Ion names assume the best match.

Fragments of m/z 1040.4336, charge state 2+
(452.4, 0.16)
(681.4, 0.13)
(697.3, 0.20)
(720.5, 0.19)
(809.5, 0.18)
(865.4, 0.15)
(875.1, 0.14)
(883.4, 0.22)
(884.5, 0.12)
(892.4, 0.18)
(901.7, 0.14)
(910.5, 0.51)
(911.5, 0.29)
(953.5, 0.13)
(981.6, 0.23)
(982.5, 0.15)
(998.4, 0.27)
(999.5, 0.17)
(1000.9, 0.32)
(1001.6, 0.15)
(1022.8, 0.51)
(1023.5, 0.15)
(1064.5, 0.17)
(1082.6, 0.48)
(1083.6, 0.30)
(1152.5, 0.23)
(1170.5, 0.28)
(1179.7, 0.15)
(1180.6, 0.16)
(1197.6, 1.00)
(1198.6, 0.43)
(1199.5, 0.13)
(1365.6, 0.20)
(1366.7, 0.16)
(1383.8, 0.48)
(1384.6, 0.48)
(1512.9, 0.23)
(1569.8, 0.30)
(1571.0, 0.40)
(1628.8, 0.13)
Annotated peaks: y4 at 452.4; y6 at 681.4; y7 at 809.5; y8 at 910.5; y9 at 981.6; y10 at 1082.6; y11 at 1197.6; y12 at 1383.8; y13 at 1512.9; y14 at 1569.8; y16^2 at 901.7; b6 at 697.3; b7 at 883.4; b8 at 998.4; b10 at 1170.5; b14 at 1628.8; y10-18 at 1064.5; y11-18 at 1179.7; y11-17 at 1180.6; y12-18 at 1365.6; b7-18 at 865.4; b10-18 at 1152.5; y8-18 or y16-18^2 at 892.4; b7+i at 884.5; y8+i at 911.5; y9+i at 982.5; b8+i at 999.5; y10+i at 1083.6; y11+i at 1198.6; y12-18+i at 1366.7; y12+i at 1384.6
Putative peptide: YDTMGEWDTATQNDGTFK
Est. probability: 0.99
PTMs: none
Calculated monoisotopic mass: 2078.8528 Da
Precursor error: -0.0 ppm

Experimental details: The study's record names Bathymodiolus thermophilus and Bathymodiolus azoricus. Conditions of this sample: material: gill tissue. Peptides were produced with trypsin as the protease. Fragment m/z values are accurate only to about 0.5.